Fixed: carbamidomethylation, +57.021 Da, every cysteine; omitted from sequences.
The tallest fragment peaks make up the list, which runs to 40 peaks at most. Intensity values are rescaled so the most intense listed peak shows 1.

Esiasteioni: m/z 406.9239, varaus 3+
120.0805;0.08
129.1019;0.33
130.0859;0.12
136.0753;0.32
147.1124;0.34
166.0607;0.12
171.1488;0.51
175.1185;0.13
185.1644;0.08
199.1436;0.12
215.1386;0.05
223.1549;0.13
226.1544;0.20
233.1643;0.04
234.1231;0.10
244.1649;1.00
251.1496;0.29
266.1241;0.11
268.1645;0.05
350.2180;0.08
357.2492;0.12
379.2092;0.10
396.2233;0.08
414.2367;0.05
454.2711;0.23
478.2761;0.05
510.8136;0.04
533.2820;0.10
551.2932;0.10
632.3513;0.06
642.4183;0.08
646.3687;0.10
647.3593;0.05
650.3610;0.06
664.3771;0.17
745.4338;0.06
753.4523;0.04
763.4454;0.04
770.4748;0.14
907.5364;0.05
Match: VVLHQATILPK
Conf.: 0.99
Alternative assignments: none
Chemical formula: C57H99N15O14
Calculated mass: 1217.7496 Da
Matched intensity: 71%
Cleavages seen: 7 of 10
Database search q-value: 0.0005
Source protein: Fatty acid synthase (FASN, P49327)
Residues the ladder does not order: A6-I8
Marked peaks: 244.1649 y2, 171.1488 a2, 147.1124 y1, 129.1019 y1-H2O, 251.1496 internal LH, 454.2711 y8^2, 226.1544 y2-H2O, 770.4748 y7, 223.1549 internal LH-CO, 357.2492 y3, 130.0859 y1-NH3, 199.1436 b2, 266.1241 internal HQ, 379.2092 internal LHQ, 350.2180 internal VLH, 642.4183 y6, 215.1386 internal TI, 478.2761 internal VLHQ, 907.5364 y8, 414.2367 internal QATI, 510.8136 y9^2, 753.4523 y7-NH3

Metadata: Organisms in this study: Homo sapiens and Mus musculus. Affinity-purified LRRC8A/C volume-regulated anion channel complexes from HEK293 cells (endogenous or overexpressed) were analysed by targeted mass spectrometry. Heavy-labelled reference peptides were used to determine the absolute ratio of LRRC8A to LRRC8C subunits. Affinity-purified complexes digested with iST kit, heavy peptides spiked in; nanoUPLC C18 column, 60 min gradient, Orbitrap Exploris 480 in PRM mode and DDA. Digestion of the proteins employed trypsin. The experiment used Orbitrap Exploris 480 as its mass spectrometer.